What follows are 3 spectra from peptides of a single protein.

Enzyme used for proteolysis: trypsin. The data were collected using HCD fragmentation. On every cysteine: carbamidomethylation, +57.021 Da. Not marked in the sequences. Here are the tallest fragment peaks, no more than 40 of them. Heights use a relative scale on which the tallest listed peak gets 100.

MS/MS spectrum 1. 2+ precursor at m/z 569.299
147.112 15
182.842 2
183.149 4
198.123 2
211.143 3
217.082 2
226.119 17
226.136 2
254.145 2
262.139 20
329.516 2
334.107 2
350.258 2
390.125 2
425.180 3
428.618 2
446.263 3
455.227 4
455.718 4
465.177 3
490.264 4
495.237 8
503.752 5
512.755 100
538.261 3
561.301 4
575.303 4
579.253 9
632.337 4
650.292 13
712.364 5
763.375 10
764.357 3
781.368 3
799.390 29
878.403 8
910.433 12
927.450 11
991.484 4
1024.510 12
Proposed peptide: IPQSHEAIDK
Conf.: 0.99
Other possibilities: none
Peaks accounted for:
147.112  y1+
262.139  y2+
446.263  y4+
575.303  y5+
712.364  y6+
799.390  y7+
927.450  y8+
1024.510  y9+
512.755  y9++
211.143  b2+
763.375  b7+
991.484  b9+
910.433  y8-NH3+
455.227  y8-H2O++
455.718  y8-NH3++
503.752  y9-H2O++
183.149  a2+
198.123  int(PQ-CO)
226.119  int(PQ)
425.180  int(SHEA)
579.253  int(PQSHE)
650.292  int(PQSHEA)

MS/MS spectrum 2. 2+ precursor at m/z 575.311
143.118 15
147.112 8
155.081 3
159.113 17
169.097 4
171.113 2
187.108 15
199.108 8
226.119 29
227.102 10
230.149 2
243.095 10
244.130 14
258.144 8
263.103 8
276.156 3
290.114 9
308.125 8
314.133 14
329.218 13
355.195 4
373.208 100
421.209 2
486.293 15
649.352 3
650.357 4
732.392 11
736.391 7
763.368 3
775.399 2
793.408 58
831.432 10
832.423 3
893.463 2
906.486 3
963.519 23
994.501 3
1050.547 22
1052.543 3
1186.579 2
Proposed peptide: VSGIGSYLPEK
Conf.: 0.99
Other possibilities: none
Peaks accounted for:
147.112  y1+
276.156  y2+
373.208  y3+
486.293  y4+
649.352  y5+
736.391  y6+
793.408  y7+
906.486  y8+
963.519  y9+
1050.547  y10+
187.108  b2+
244.130  b3+
258.144  y2-H2O+
355.195  y3-H2O+
775.399  y7-H2O+
169.097  b2-H2O+
226.119  b3-H2O+
159.113  a2+
143.118  int(GI-CO)
171.113  int(GI)
199.108  int(PE-CO)
227.102  int(PE)
290.114  int(GSY-H2O)
308.125  int(GSY)
421.209  int(IGSY)

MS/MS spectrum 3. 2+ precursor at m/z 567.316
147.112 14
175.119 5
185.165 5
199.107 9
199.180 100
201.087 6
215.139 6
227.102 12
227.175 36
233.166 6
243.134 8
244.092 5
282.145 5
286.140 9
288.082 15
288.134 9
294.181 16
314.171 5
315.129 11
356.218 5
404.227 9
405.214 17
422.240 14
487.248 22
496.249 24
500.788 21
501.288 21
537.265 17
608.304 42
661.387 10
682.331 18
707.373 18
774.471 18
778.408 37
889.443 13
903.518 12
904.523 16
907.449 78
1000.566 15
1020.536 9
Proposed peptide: IIEAVADQFK
Conf.: 0.99
Other possibilities: none
Peaks accounted for:
147.112  y1+
294.181  y2+
422.240  y3+
537.265  y4+
608.304  y5+
707.373  y6+
778.408  y7+
907.449  y8+
1020.536  y9+
227.175  b2+
356.218  b3+
404.227  y3-H2O+
405.214  y3-NH3+
889.443  y8-H2O+
199.180  a2+
201.087  int(EA)
215.139  int(IE-CO)
243.134  int(IE)
244.092  int(DQ)
286.140  int(VAD)
314.171  int(IEA)
315.129  int(ADQ)
Probable co-eluting peptide: MPELSQISVK (2+, m/z 566.31): y6+ 661.387, y7+ 774.471, y8+ 903.518, y9+ 1000.566

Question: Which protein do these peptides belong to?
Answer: Beta-ketoacyl-[acyl-carrier-protein] synthase III (fabH, A0A150WE27, Bdellovibrio bacteriovorus).

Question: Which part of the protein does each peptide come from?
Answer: VSGIGSYLPEK (9-19), IPQSHEAIDK (205-214), IIEAVADQFK (264-273).

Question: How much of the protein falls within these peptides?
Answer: 31 of 331 residues (9%).